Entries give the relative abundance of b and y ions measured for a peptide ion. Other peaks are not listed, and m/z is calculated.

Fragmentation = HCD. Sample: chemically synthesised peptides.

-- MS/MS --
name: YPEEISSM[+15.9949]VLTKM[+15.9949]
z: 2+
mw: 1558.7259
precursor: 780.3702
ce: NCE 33
	166.0532 | 35 "y1"
	261.1234 | 54 "b2"
	294.1482 | 100 "y2"
	390.1660 | 42 "b3"
	395.1959 | 90 "y3"
	508.2799 | 50 "y4"
	519.2086 | 51 "b4"
	632.2926 | 36 "b5"
	698.8386 | 35 "y12^2+"
	841.4158 | 15 "y7"
	928.4478 | 63 "y8"
	953.3921 | 19 "b8"
	1041.5319 | 41 "y9"
	1052.4604 | 22 "b9"
	1165.5446 | 16 "b10"
	1170.5745 | 21 "y10"
	1299.6171 | 30 "y11"

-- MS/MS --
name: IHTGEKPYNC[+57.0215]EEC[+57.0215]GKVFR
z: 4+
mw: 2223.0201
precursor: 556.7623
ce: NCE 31
	175.1190 | 16 "y1"
	251.1503 | 65 "b2"
	303.6897 | 3 "y5^2+"
	322.1874 | 11 "y2"
	352.1979 | 7 "b3"
	383.7051 | 19 "y6^2+"
	409.2194 | 2 "b4"
	421.2558 | 20 "y3"
	463.7402 | 6 "b8^2+"
	520.2308 | 18 "y12^3+"
	520.7616 | 2 "b9^2+"
	538.2620 | 9 "b5"
	549.3508 | 5 "y4"
	562.9291 | 9 "y13^3+"
	592.7630 | 16 "y9^2+"
	606.3722 | 16 "y5"
	624.9504 | 19 "y15^3+"
	649.7844 | 20 "y10^2+"
	658.6330 | 100 "y16^3+"
	704.3193 | 9 "y17^3+"
	731.3161 | 12 "y11^2+"
	766.4028 | 14 "y6"
	779.8425 | 57 "y12^2+"
	843.8900 | 4 "y13^2+"
	895.4454 | 12 "y7"
	908.4113 | 3 "y14^2+"
	926.4730 | 13 "b8"
	936.9220 | 2 "y15^2+"
	1024.4880 | 4 "y8"
	1184.5187 | 2 "y9"
	1298.5616 | 3 "y10"

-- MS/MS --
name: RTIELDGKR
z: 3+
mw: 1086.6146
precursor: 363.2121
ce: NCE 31
	152.1106 | 1 "y2^2+"
	175.1190 | 44 "y1"
	180.6213 | 35 "y3^2+"
	186.1237 | 6 "b3^2+"
	238.1348 | 9 "y4^2+"
	258.1561 | 16 "b2"
	294.6768 | 8 "y5^2+"
	303.2139 | 5 "y2"
	360.2354 | 79 "y3"
	371.2401 | 69 "b3"
	457.2587 | 9 "b8^2+"
	466.2640 | 2 "y8^2+"
	475.2623 | 76 "y4"
	500.2827 | 100 "b4"
	588.3464 | 23 "y5"
	613.3668 | 8 "b5"
	717.3890 | 5 "y6"
	728.3937 | 12 "b6"

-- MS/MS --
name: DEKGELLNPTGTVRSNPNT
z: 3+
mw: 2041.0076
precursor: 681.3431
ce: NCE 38
	120.0655 | 17 "y1"
	234.1084 | 7 "y2"
	245.0768 | 12 "b2"
	331.1612 | 32 "y3"
	373.1718 | 7 "b3"
	393.2056 | 4 "b7^2+"
	430.1932 | 16 "b4"
	450.2271 | 4 "b8^2+"
	498.7535 | 6 "b9^2+"
	559.2358 | 56 "b5"
	572.2913 | 10 "y11^2+"
	672.3199 | 86 "b6"
	688.3373 | 13 "y6"
	742.3968 | 5 "y14^2+"
	785.4039 | 58 "b7"
	787.4057 | 19 "y7"
	799.4127 | 4 "b15^2+"
	856.4341 | 6 "b16^2+"
	888.4534 | 15 "y8"
	899.4469 | 34 "b8"
	945.4749 | 100 "y9"
	1046.5225 | 33 "y10"
	1143.5753 | 33 "y11"

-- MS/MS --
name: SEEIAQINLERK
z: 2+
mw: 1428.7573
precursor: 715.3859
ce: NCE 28
	147.1128 | 5 "y1"
	217.0819 | 47 "b2"
	303.2139 | 15 "y2"
	346.1245 | 95 "b3"
	432.2565 | 10 "y3"
	450.7667 | 4 "y7^2+"
	459.2086 | 22 "b4"
	486.2853 | 13 "y8^2+"
	530.2457 | 17 "b5"
	542.8273 | 22 "y9^2+"
	545.3406 | 9 "y4"
	607.3486 | 32 "y10^2+"
	658.3043 | 10 "b6"
	659.3835 | 47 "y5"
	671.8699 | 5 "y11^2+"
	771.3883 | 8 "b7"
	772.4676 | 43 "y6"
	900.5261 | 54 "y7"
	971.5632 | 100 "y8"
	998.5153 | 3 "b9"
	1084.6473 | 19 "y9"
	1213.6899 | 12 "y10"
	1283.6591 | 5 "b11"